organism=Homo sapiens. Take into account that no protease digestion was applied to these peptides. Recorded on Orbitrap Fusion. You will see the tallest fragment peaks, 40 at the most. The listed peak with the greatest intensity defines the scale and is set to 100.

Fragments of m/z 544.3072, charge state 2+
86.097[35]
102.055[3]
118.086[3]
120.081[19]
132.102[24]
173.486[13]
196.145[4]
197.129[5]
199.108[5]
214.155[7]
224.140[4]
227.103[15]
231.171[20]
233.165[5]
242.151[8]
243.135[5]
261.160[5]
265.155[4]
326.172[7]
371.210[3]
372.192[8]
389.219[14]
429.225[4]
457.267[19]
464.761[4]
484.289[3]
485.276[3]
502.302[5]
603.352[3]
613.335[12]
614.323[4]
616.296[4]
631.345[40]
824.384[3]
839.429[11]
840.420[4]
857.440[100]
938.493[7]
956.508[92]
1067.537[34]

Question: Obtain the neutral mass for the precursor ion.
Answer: The value is 1086.600 Da, the product of (m/z − 1.00728) and 2.

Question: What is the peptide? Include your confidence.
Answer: QLFLEPEVL (99%)

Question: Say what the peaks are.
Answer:
imm(L/I) 86.097
imm(E) 102.055
imm(F) 120.081
y1 132.102
int(EP-CO) 199.108
a2 214.155
b2-H2O 224.140
int(EP) 227.103
y2 231.171
int(LF-CO) 233.165
b2 242.151
int(LE) 243.135
int(LF) 261.160
int(PEV) 326.172
b3-H2O 371.210
b3-NH3 372.192
b3 389.219
y4 457.267
b4-H2O 484.289
b4-NH3 485.276
b4 502.302
a5 603.352
b5-H2O 613.335
b5-NH3 614.323
b5 631.345
b7-H2O 839.429
b7-NH3 840.420
b7 857.440
b8-H2O 938.493
b8 956.508

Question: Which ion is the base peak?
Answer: m/z 857.440 is identified as b7, representing the first 7 residues (QLFLEPE), charge 1+.

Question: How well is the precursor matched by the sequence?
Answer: Theory gives m/z 544.3053; the error is then +3.4 ppm.